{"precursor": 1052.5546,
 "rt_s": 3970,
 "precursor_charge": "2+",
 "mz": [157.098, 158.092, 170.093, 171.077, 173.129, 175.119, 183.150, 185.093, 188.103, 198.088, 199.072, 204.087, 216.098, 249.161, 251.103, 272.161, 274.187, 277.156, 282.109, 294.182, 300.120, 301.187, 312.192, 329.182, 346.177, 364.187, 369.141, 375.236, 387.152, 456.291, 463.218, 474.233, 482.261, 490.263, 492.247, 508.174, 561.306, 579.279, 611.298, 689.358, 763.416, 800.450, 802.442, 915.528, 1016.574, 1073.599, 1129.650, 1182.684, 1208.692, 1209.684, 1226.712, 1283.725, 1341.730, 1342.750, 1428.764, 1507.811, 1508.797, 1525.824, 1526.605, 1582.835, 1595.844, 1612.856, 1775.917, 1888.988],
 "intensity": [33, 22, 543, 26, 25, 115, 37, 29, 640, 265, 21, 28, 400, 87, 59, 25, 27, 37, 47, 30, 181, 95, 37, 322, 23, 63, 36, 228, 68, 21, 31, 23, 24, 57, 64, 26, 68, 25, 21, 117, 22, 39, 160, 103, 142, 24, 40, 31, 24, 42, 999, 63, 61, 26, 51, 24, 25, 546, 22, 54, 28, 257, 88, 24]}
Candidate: [+57.0215]-SALYSPSDPLTLLQADTVR
Match confidence: more likely than not
Other candidates: none close
Matched peaks: 175.119: y(1), 274.187: y(2), 375.236: y(3), 490.263: y(4), 689.358: y(6), 802.442: y(7), 915.528: y(8), 1016.574: y(9), 1129.650: y(10), 1226.712: y(11), 1341.730: y(12), 1428.764: y(13), 1525.824: y(14), 763.416: y(14) 2+, 1612.856: y(15), 1775.917: y(16), 1888.988: y(17), 216.098: b(2), 329.182: b(3), 492.247: b(4), 579.279: b(5), 158.092: y(1)-NH3, 1208.692: y(11)-H2O, 1209.684: y(11)-NH3, 1507.811: y(14)-H2O, 1508.797: y(14)-NH3, 198.088: b(2)-H2O, 474.233: b(4)-H2O, 188.103: a(2), 301.187: a(3), 157.098: internal SP-CO, 185.093: internal SP, 249.161: internal LY-CO, 251.103: internal YS, 277.156: internal LY, 282.109: internal PSD-H2O, 294.182: internal PLT-H2O, 300.120: internal PSD, 312.192: internal PLT, 346.177: internal LYS-H2O, 364.187: internal LYS, 387.152: internal SPSD

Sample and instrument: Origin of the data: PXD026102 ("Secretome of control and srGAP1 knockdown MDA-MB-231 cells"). The sample was prepared from Homo sapiens. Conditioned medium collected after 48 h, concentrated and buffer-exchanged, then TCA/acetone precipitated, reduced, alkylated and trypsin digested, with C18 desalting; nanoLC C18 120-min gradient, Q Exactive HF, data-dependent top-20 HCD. Sample conditions: strain: MDA-MB-231; material: conditioned medium (secretome); health: breast cancer; time: 48 h conditioning. The peptides result from digestion with trypsin. The data come from Q Exactive HF.